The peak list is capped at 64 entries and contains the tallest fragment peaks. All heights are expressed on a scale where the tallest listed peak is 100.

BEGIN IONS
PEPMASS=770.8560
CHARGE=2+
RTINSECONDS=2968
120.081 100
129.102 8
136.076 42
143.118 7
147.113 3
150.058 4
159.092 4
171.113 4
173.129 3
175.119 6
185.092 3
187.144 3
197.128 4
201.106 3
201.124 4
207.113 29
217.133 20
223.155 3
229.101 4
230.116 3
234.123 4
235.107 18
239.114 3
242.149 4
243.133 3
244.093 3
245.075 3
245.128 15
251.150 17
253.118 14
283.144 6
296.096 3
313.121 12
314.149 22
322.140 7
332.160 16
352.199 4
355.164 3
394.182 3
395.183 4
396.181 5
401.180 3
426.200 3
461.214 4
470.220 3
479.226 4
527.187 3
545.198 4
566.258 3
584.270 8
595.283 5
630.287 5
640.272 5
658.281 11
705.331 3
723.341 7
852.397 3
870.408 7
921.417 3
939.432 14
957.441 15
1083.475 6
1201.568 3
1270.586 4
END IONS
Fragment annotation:
mz,ion
120.081,Imm-F
185.092,internal-SP
217.133,internal-PF-CO
223.155,a_2
235.107,y_2-H2O
239.114,internal-HT
244.093,internal-QD
245.128,internal-PF
251.150,b_2
253.118,y_2
314.149,internal-FSP-H2O
322.140,y_3-H2O
332.160,internal-FSP
352.199,b_3
470.220,b_8-H2O(2+)
479.226,b_8(2+)
566.258,y_5-H2O
584.270,y_5
595.283,b_5
705.331,b_6-H2O
723.341,b_6
852.397,b_7-H2O
870.408,b_7
939.432,b_8-H2O
957.441,b_8
1201.568,b_10
1270.586,b_11-H2O
Peptide call: LHTQDQFSPFSFS
How sure: secure
Modified residues: none; Chemical formula: C71H97N17O22; Monoisotopic mass: 1539.6994 Da; Mass error: -1.3 ppm; Cleavages seen: 8 of 12; Protein: Methylcrotonoyl-CoA carboxylase subunit alpha, mitochondrial (Mccc1, Q99MR8); Residues: 524-536; Observed mass: 1539.697 Da

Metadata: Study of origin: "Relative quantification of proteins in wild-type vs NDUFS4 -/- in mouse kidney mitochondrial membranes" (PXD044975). The sample derives from Mus musculus. Conditions of this sample: material: kidney mitochondrial membranes; genotype: wild type; health: healthy; time: age 4-5 weeks. Digestion was done with trypsin. The measurements used Q Exactive HF as the mass spectrometer and HCD for fragmentation.